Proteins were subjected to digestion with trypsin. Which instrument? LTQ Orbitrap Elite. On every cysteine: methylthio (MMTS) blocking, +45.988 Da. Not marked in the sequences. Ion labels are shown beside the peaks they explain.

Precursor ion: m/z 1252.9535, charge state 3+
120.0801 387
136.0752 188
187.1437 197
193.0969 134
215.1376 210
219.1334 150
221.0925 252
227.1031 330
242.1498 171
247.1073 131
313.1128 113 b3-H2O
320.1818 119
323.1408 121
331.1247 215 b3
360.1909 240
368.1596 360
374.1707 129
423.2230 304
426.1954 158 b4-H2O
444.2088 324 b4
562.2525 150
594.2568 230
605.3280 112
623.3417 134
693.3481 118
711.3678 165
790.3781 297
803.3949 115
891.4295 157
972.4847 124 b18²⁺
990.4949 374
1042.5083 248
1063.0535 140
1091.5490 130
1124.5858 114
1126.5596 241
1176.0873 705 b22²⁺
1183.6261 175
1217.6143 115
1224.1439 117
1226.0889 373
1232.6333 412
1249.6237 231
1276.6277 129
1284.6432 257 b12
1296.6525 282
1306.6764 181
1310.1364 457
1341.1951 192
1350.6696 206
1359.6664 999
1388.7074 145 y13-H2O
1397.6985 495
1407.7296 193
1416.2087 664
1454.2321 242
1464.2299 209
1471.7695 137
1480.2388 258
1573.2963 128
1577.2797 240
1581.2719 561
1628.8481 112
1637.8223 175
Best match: NSEIIEVGEKNAACNILVNGHVDGPIWGLATHPSR (40%) / none of these (60%)
Precursor neutral mass: 3755.839 Da